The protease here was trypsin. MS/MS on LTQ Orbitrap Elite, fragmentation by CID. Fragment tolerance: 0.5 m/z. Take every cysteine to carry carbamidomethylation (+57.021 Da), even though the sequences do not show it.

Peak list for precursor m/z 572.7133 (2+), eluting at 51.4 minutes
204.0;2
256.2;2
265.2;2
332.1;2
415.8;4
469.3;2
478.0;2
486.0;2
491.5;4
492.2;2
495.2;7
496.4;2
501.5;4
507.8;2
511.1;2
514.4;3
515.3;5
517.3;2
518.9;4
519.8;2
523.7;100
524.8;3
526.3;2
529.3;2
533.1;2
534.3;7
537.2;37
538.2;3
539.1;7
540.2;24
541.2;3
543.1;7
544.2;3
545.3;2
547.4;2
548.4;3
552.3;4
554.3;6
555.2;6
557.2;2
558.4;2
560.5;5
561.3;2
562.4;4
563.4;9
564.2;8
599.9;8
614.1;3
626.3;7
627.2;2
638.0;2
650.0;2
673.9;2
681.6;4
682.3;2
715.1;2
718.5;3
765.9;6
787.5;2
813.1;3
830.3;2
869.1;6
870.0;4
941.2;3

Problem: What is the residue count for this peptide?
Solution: It has 9 residues.

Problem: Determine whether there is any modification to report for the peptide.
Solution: Yes, report oxidation on M1 and phosphorylation on S2.

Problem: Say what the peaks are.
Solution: 204.0 -> y2 | 332.1 -> y3 | 495.2 -> y4 | 496.4 -> y4 isotope | 523.7 -> precursor-H3PO4²⁺ | 552.3 -> b5-H3PO4 | 563.4 -> precursor-H2O²⁺ | 626.3 -> y5 | 627.2 -> y5 isotope | 715.1 -> b6-H3PO4 | 813.1 -> b6 | 941.2 -> b7

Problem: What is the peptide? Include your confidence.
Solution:
* M[+15.9949]S[+79.9663]GFMYQGK | 98%